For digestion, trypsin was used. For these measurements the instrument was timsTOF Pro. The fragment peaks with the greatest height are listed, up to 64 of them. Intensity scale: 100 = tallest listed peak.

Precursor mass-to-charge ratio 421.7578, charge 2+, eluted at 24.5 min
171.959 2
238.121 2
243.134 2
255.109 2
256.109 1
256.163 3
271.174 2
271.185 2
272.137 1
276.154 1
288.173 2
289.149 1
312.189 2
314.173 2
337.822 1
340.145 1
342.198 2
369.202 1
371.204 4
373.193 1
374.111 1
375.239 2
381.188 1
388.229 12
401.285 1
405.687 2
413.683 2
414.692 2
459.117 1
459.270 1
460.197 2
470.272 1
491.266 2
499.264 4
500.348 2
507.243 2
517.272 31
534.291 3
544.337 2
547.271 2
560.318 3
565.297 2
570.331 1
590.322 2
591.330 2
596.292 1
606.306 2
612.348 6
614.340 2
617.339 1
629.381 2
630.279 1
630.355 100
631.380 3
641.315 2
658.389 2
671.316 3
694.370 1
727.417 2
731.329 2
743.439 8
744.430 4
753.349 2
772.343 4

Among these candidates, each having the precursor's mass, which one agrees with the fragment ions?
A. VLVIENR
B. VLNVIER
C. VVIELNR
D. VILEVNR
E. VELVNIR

D

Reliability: 99%
Identified fragments: int LE = 243.134, y2-NH3 = 272.137, y3-NH3 = 371.204, y3 = 388.229, y4-H2O = 499.264, y4 = 517.272, y5-H2O = 612.348, y5 = 630.355, y6 = 743.439